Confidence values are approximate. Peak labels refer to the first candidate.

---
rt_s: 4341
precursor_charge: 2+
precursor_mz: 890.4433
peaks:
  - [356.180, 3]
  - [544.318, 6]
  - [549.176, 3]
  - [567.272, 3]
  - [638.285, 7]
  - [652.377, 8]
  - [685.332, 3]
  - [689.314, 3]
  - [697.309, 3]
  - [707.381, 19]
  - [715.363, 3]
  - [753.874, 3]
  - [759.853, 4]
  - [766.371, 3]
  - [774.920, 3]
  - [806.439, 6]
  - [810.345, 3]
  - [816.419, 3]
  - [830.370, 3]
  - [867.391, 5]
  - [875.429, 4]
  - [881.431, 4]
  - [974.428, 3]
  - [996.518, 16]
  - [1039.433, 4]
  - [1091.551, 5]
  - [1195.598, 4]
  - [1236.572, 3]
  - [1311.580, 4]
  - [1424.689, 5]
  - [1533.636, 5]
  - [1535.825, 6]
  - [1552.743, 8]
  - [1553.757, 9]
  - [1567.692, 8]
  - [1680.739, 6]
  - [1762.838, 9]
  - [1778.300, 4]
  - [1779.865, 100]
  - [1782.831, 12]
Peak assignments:
y5: 544.318
b6-NH3: 638.285
y6: 707.381
p-H2O++: 881.431
b8: 974.428
y8: 996.518
b10: 1236.572
y12: 1424.689
y13: 1552.743
y13 M+1: 1553.757
p: 1779.865
Peptide matches:
- NLQNNAEW(+3.99)VYQGAIR (toss-up)
Neutral mass: 1778.872 Da

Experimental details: Sample source (organism): Homo sapiens. The sample: material: esophageal biopsy. Digestion: trypsin. Recorded on timsTOF Pro 2.